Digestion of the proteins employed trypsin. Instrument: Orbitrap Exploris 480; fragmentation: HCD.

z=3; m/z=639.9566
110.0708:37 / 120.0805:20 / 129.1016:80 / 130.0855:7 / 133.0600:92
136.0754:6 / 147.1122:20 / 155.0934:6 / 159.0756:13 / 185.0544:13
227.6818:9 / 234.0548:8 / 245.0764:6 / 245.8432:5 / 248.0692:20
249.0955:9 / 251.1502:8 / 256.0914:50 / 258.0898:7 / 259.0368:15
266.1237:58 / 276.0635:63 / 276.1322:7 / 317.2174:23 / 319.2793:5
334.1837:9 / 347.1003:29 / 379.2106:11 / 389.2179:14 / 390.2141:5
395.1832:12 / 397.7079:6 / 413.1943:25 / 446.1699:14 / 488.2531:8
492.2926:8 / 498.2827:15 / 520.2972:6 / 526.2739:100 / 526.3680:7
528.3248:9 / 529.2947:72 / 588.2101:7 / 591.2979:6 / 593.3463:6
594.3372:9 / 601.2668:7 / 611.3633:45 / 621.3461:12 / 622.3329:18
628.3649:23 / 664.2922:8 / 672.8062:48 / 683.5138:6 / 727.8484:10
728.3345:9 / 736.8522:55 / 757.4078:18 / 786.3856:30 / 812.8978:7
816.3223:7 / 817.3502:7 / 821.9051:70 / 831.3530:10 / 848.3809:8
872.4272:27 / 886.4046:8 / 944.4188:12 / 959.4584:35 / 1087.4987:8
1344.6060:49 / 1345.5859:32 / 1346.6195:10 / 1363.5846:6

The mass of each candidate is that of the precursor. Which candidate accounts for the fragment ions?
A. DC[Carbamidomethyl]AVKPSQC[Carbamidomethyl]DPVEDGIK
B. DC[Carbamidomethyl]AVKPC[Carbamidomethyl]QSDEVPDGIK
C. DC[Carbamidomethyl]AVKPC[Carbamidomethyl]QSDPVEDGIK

B = DC[Carbamidomethyl]AVKPC[Carbamidomethyl]QSDEVPDGIK. Totals of matched b and y ions: 14 for A, 17 for B and 15 for C.

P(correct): 0.99
What each peak is:
129.1016 y1-H2O
130.0855 y1-NH3
147.1122 y1
245.0764 int DE
248.0692 a2
258.0898 int PC[Carbamidomethyl]
276.0635 b2
317.2174 y3
347.1003 b3
379.2106 y7^2
446.1699 b4
529.2947 y5
588.2101 int PC[Carbamidomethyl]QSD
628.3649 y6
664.2922 y12-NH3^2
672.8062 y12^2
727.8484 y13-H2O^2
728.3345 y13-NH3^2
736.8522 y13^2
757.4078 y7
786.3856 y14^2
812.8978 y15-H2O^2
821.9051 y15^2
831.3530 b7
872.4272 y8
959.4584 y9
1344.6060 y12